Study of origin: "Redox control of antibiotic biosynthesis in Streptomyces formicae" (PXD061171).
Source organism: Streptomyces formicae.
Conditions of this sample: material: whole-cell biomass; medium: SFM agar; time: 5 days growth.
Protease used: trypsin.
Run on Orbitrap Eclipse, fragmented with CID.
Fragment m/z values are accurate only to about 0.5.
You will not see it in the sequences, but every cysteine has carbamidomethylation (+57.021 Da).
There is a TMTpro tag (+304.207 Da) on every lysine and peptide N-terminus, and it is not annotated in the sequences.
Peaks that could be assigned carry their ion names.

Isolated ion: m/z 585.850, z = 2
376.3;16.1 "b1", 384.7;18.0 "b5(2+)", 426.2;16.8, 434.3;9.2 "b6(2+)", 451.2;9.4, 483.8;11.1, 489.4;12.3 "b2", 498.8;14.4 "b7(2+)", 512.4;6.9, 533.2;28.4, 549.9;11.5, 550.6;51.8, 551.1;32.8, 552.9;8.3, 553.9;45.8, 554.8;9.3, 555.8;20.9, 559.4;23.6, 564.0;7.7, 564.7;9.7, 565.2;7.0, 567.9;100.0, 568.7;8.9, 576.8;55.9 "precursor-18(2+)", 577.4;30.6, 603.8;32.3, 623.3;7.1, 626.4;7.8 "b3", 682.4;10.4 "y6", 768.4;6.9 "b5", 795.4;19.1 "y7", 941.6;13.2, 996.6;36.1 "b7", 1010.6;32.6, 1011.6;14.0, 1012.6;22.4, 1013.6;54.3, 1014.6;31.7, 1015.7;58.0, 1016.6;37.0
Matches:
  ALHAAVER | almost certain, 99%
Mods: only the fixed ones
Calculated monoisotopic mass: 1169.6841 Da
Share of listed intensity explained: 22%
Bonds covered: 6 of 7
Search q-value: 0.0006
Protein: cysteine-S-conjugate beta-lyase (KY5_7927c, A0A291QNB3)
Precursor neutral mass: 1169.685 Da
Order not fixed by the main ion series: none